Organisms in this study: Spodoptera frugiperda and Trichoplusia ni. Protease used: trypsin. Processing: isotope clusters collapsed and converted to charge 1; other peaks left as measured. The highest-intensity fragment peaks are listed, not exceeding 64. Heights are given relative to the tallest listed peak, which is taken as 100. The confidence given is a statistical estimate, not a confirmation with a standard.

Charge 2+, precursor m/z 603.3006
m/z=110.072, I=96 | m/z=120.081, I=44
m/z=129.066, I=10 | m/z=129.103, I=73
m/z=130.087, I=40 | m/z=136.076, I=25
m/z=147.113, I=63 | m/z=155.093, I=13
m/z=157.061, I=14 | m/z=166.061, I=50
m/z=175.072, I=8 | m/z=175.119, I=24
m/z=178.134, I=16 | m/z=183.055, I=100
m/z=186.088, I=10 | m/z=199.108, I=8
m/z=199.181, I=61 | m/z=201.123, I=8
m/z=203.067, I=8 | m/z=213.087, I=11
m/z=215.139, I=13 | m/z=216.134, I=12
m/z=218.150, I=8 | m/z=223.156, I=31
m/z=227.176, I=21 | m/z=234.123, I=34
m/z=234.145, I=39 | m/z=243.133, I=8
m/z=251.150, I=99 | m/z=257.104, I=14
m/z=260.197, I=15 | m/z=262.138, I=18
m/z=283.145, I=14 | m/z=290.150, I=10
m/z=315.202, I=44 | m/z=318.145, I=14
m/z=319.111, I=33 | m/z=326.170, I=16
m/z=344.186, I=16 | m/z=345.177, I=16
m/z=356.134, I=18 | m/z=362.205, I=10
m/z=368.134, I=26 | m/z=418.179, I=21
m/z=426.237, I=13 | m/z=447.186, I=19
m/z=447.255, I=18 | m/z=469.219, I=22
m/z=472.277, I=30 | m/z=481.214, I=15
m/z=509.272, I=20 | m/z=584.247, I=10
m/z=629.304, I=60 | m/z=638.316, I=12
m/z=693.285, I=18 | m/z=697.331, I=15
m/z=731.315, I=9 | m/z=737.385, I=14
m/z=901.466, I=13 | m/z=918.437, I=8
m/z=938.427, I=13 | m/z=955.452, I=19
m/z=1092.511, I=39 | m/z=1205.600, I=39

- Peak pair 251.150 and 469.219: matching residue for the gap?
  The gap comes to 218.069. The residue that fits is tryptophan (W) with dioxidation, residue mass 218.069.

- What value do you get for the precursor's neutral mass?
  It is 1204.587 Da, since (m/z − 1.00728) × 2 gives that value.

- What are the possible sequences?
  #1 LHW(+31.99)VEFQSK	fairly confident, 90%

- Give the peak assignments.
  y1 = 147.113, y2 = 234.145, y3 = 362.205, y4 = 509.272, y5 = 638.316, y6 = 737.385, y7 = 955.452, y8 = 1092.511, b2 = 251.150, b3 = 469.219, b5 = 697.331, y1-H2O = 129.103, y1-NH3 = 130.087, y2-H2O = 216.134, y3-NH3 = 345.177, y7-NH3 = 938.427, a2 = 223.156, prec = 1205.600, internal-W(+31.99)VE = 447.186, internal-HW(+31.99)VE = 584.247, imm(H) = 110.072, imm(F) = 120.081

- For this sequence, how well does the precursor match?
  m/z (calc) = 603.3011; error = -0.8 ppm.

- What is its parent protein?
  V-type proton ATPase subunit a (LOC118268468, A0A9R0F6C3, Spodoptera frugiperda), residues 818 to 826 (shared; other genes: 2).

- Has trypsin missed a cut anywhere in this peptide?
  Missed cleavages: none.

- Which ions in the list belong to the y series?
  y1, y2, y3, y4, y5, y6, y7 and y8.